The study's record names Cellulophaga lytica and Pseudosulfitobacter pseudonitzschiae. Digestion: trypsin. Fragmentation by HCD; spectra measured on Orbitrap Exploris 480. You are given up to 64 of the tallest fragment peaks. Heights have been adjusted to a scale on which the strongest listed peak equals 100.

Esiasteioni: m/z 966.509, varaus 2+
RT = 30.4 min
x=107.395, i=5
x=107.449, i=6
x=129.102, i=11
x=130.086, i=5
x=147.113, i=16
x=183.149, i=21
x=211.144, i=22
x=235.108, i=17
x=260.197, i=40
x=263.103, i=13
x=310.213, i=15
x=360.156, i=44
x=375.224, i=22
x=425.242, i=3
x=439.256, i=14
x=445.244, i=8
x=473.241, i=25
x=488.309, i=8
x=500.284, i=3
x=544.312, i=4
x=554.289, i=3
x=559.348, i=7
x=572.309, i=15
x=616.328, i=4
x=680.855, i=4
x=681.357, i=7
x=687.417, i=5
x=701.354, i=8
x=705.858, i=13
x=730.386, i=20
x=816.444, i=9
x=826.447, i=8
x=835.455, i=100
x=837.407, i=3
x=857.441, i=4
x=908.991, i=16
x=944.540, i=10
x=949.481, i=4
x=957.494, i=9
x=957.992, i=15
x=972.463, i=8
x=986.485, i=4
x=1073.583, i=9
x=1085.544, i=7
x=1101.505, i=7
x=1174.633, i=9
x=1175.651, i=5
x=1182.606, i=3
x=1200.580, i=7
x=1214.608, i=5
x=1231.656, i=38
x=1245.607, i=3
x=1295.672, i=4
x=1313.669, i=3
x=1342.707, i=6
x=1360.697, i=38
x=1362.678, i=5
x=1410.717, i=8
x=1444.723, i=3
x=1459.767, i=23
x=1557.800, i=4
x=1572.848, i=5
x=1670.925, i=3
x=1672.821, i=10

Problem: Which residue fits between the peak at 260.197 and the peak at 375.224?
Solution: That is a gap of 115.027, so it matches aspartate (D) (residue mass 115.027).

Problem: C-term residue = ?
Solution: K, lysine.

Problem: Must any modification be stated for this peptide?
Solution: Negative.

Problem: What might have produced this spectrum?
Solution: {"DFPIVEGTEKEQAIDIK": 0.99}

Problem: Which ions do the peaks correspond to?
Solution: 129.102 y1-18; 130.086 y1-17; 147.113 y1; 183.149 int. PI-28; 211.144 int. PI; 235.108 a2; 260.197 y2; 263.103 b2; 310.213 int. PIV; 360.156 b3; 375.224 y3; 439.256 int. PIVE; 445.244 a4; 473.241 b4; 488.309 y4; 544.312 a5; 559.348 y5; 572.309 b5; 616.328 y11^2; 680.855 y12^2; 681.357 y12^2 iso1; 701.354 b6; 730.386 y13^2; 816.444 y7; 826.447 y15-18^2; 835.455 y15^2; 908.991 y16^2; 944.540 y8; 957.494 precursor-18^2; 957.992 precursor-17^2; 1073.583 y9; 1174.633 y10; 1231.656 y11; 1245.607 b11; 1360.697 y12; 1459.767 y13; 1572.848 y14; 1672.821 b15